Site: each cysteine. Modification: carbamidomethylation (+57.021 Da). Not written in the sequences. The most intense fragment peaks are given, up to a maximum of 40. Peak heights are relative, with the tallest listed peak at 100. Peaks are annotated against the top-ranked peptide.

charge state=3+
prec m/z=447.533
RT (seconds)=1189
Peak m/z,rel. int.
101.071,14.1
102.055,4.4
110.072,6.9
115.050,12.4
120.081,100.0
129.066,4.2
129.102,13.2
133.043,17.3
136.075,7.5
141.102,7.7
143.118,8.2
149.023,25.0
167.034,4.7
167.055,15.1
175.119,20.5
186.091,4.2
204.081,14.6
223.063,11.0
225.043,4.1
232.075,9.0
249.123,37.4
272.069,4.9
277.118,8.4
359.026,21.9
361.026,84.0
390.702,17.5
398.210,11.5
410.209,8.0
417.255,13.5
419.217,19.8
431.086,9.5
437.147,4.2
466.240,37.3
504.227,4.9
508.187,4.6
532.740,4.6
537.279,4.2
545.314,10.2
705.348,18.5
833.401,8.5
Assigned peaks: 175.119 -> y1+ +R, 417.255 -> y2+ +K[GG], 545.314 -> y3+ +Q, 705.348 -> y4+ +C, 833.401 -> y5+ +Q, 532.740 -> y7++ +CA, 277.118 -> b2+ +FE, 437.147 -> b3+ +C, 508.187 -> b4+ +A, 249.123 -> a2+, 101.071 -> imm Q, 102.055 -> imm E, 120.081 -> imm F, 133.043 -> imm C(cam)
Likeliest peptide: FECAQCQK[GG]R, 99%
Modifications: a diglycine remnant of ubiquitin on K8
Molecular formula: C53H85N19O18S2
Theoretical neutral mass: 1339.5761 Da
Share of listed intensity explained: 42%
Backbone bonds with an ion: 7 of 8
From protein: Transcription factor Sp2 (Sp2, Q9D2H6)
Position in protein: 584-592
Protein's organism: Mus musculus
Order taken from the database: F1-E2

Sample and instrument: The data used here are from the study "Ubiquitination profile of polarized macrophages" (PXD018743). Species sampled: Mus musculus. Conditions of this sample: material: macrophages; treatment: vehicle (PBS); extract: K-ε-GG ubiquitin remnant peptide enrichment. Cleavage enzyme: trypsin. Instrument: Q Exactive (fragmentation by HCD).